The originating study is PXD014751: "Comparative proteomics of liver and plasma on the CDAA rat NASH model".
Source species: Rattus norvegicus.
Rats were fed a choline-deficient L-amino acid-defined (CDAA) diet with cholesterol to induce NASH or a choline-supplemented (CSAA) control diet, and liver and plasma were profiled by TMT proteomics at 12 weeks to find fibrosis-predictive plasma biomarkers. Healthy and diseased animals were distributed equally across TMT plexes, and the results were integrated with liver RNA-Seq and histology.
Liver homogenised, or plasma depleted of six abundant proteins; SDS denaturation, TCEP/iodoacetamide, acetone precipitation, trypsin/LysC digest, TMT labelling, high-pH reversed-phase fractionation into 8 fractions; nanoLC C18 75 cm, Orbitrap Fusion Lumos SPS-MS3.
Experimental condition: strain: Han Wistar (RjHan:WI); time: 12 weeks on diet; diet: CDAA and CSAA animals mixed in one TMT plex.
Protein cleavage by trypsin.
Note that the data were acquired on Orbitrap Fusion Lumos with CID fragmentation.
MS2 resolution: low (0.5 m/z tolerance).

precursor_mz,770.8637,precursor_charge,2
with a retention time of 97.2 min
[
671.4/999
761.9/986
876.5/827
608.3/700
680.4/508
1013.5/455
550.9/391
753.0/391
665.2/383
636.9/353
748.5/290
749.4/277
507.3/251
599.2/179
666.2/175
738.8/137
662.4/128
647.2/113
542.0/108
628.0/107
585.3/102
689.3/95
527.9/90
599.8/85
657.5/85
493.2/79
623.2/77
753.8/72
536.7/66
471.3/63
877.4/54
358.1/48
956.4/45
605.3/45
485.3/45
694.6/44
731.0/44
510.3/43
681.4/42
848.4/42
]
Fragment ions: [(665.2, "y(6)"), (956.4, "y(8)"), (358.1, "b(1)"), (471.3, "b(2)"), (585.3, "b(3)"), (748.5, "b(4)"), (876.5, "b(5)"), (1013.5, "b(6)"), (507.3, "b(6)^2"), (550.9, "b(7)^2"), (608.3, "b(8)^2"), (636.9, "b(9)^2"), (680.4, "b(10)^2"), (510.3, "y(5)-H2O"), (647.2, "y(6)-H2O"), (848.4, "a(5)"), (761.9, "precursor-H2O^2"), (666.2, "y(6)+i"), (877.4, "b(5)+i")]
Matches:
1) [TMT6plex]-QLNYQHSDGSY | 99%
Share of listed intensity explained: 65%
Cleavages seen: 10 of 10
Precursor neutral mass: 1539.713 Da
Cleavage: one end was not made by the enzyme
Stretches of unproven order: none